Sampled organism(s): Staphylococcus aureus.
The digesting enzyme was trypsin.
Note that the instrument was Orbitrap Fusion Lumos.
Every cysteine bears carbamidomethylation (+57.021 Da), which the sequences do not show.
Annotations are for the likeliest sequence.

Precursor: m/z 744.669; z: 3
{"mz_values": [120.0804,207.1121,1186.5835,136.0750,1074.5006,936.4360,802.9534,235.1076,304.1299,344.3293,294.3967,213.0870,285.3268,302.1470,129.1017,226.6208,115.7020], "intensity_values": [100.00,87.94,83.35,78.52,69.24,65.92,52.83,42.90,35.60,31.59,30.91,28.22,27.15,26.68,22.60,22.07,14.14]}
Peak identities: 120.0804: immonium F | 136.0750: immonium Y | 207.1121: int. SF-CO | 235.1076: int. SF | 304.1299: b3-H2O | 936.4360: y7 | 1186.5835: y9
Candidates, best first:
1. SSFMDSVYELHDQFEELR	60%
Neutral mass: 2230.985 Da